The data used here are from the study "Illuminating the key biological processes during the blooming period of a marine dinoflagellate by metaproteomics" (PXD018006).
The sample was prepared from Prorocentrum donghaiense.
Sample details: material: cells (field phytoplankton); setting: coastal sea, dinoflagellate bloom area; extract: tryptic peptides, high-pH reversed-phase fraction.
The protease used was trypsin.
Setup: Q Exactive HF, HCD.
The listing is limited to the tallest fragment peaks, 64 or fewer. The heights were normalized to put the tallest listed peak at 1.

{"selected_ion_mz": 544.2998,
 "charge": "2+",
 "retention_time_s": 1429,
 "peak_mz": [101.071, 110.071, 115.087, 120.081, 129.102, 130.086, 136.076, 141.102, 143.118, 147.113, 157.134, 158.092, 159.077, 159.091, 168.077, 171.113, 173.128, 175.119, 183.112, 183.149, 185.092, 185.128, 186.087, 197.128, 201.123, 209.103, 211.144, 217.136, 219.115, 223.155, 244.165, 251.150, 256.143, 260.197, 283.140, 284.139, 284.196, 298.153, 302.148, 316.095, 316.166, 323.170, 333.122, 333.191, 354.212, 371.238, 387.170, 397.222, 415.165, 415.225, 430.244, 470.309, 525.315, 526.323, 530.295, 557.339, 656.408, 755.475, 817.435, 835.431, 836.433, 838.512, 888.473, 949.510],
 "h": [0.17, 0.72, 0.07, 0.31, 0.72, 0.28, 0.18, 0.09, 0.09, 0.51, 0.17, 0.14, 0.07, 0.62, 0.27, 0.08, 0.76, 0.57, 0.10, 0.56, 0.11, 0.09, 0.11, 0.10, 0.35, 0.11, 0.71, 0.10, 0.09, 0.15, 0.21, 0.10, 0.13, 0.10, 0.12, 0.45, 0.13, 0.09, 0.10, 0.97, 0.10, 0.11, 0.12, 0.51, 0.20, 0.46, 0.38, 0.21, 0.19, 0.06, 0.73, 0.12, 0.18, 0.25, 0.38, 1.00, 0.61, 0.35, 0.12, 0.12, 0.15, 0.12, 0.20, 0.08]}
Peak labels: 557.339 y_5, 316.095 b_3-NH3, 656.408 y_6, 175.119 y_1, 371.238 y_3, 755.475 y_7, 168.077 b_2-H2O, 354.212 y_3-NH3, 415.165 b_4-NH3, 101.071 a_1, 158.092 a_2, 333.122 b_3, 470.309 y_4, 838.512 y_8-CH4SO, 186.087 b_2
Candidate: QGM(ox)VVSVPVR - confident, 99%
Mods: oxidation on M3
Chemical formula: C46H82N14O14S
Mass error: -0.5 ppm
Explained intensity: 31%
Bond coverage: 7 of 9
Precursor neutral mass: 1086.585 Da
Order taken from the database: Q1-G2, P8-V9